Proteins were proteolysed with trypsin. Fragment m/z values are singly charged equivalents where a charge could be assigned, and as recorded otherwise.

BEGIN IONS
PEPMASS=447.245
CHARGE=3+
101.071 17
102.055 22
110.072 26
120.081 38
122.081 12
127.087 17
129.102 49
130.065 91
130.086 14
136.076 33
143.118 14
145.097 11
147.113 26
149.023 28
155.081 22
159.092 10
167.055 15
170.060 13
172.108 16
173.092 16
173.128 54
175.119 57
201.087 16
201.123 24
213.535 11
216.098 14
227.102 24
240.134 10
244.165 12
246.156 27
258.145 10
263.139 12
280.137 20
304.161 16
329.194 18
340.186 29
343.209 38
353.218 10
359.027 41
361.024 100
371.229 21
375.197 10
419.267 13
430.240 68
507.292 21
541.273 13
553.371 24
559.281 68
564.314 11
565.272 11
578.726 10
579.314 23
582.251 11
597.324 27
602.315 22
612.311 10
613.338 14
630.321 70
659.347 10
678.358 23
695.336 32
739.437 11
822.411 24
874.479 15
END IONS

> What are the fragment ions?
a1	102.055
y3++	172.108
y1	175.119
b2-H2O	240.134
y2	246.156
b2	258.145
internal PEL	340.186
y3	343.209
y4	430.240
y5-H2O	541.273
y5	559.281
b5-H2O	579.314
b5	597.324
y6-H2O	612.311
y6	630.321

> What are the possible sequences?
* EKPELLAESPAR, 99%